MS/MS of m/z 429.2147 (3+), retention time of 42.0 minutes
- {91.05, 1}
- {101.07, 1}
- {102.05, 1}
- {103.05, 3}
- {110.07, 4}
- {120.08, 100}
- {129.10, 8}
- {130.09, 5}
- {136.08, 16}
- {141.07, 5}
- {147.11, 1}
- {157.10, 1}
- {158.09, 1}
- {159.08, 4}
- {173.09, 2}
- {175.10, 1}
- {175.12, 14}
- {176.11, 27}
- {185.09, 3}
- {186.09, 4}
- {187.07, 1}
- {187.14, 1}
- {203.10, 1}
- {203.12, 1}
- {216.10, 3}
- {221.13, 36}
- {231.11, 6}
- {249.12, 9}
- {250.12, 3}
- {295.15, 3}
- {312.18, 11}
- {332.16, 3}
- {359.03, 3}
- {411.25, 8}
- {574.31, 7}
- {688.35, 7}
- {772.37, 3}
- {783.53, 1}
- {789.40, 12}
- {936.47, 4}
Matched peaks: y1 = 175.12, y2 = 312.18, y3 = 411.25, y4 = 574.31, y5 = 688.35, y6 = 789.40, y7 = 936.47, b2 = 249.12, y1-NH3 = 158.09, y2-NH3 = 295.15, y6-NH3 = 772.37, b2-H2O = 231.11, b3-H2O = 332.16, a2 = 221.13, int(TT-H2O) = 185.09, int(TT) = 203.10, int(TN) = 216.10, imm. H = 110.07, imm. F = 120.08, imm. Y = 136.08
Potential peptides:
1. FTTFTNYVHR, probability 0.99
Calculated mass: 1284.6251 Da; Explained intensity: 77%; Backbone bonds with an ion: 8 of 9; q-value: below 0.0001; Stretches of unproven order: F1-T2

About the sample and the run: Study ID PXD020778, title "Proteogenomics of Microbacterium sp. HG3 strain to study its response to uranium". Organism: Microbacterium sp. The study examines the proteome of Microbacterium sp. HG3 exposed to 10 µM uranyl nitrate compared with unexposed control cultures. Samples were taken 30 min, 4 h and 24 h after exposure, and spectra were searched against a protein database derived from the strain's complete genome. Proteins were digested with trypsin. MS used: Q Exactive HF.